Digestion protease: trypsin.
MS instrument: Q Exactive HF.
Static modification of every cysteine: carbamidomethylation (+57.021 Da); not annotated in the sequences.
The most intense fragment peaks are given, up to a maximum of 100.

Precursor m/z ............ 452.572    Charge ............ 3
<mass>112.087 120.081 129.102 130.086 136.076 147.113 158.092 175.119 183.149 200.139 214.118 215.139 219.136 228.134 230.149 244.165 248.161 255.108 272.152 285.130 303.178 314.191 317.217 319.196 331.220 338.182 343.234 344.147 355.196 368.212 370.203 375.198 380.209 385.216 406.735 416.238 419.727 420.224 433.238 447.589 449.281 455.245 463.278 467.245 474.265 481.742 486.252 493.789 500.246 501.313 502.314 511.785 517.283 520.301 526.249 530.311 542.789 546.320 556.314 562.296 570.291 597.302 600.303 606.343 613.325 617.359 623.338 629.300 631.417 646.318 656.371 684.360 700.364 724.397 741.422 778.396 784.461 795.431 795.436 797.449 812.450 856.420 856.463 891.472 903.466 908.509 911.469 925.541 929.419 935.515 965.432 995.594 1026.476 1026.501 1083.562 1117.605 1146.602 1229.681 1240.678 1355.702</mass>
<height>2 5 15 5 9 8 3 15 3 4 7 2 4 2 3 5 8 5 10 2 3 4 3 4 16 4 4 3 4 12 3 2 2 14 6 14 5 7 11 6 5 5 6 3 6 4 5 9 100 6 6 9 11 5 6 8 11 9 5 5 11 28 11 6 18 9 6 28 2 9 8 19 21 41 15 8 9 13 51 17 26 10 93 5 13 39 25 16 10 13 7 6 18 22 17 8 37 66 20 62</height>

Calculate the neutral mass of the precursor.
(m/z − 1.00728) × 3 = 1354.694 Da.

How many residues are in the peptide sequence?
11 residues long.

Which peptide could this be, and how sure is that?
DRLDPLEADRR
Confidence: very high

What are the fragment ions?
immonium R-17 112.09, y1-17 158.09, y1 175.12, b2-17 255.11, y2-17 314.19, y2 331.22, y6(2+) 380.21, b3 385.22, y7-18(2+) 419.73, b7(2+) 420.22, y8(2+) 486.25, b4 500.25, y4 517.28, internal-PLEAD 526.25, y9(2+) 542.79, b5 597.30, y5-17 629.30, y5 646.32, y7 856.46, y10 1240.68, precursor 1355.70

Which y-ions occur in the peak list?
y1, y2, y4, y5, y6, y7, y8, y9 and y10.

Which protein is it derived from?
Uncharacterized protein (CHLRE_03g164700v5, A0A2K3DWN5), residues 285 to 295.